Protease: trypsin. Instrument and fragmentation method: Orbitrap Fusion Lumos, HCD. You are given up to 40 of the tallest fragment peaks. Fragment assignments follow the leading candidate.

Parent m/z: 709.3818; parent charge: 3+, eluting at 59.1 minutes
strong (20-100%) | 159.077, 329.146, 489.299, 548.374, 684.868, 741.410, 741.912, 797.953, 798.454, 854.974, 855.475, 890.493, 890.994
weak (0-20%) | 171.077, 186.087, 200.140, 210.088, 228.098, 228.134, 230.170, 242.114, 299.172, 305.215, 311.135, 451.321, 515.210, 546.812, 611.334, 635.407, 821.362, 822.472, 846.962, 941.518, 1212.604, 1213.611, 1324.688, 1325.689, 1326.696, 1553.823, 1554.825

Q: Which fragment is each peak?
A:
* 451.321 = y1 +K(tmtpro)
* 548.374 = y2 +P
* 489.299 = y5(2+) +C(cam)RI
* 546.812 = y6(2+) +D
* 611.334 = y7(2+) +E
* 684.868 = y8(2+) +F
* 741.410 = y9(2+) +I
* 797.953 = y10(2+) +L
* 854.974 = y11(2+) +N
* 890.493 = y12(2+) +A
* 159.077 = b2 +AS
* 228.098 = b3-H2O
* 329.146 = b4-H2O
* 515.210 = b6-NH3
* 186.087 = int(AN)
* 200.140 = int(NL-CO)
* 228.134 = int(NL)
* 299.172 = int(ANL)
* 305.215 = whole tag
* 741.912 = y9(2+) M+1
* 798.454 = y10(2+) M+1
* 855.475 = y11(2+) M+1
* 890.994 = y12(2+) M+1

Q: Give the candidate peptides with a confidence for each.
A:
1. ASSTANLIFEDC(cam)RIPK(tmtpro) - almost certain, 99%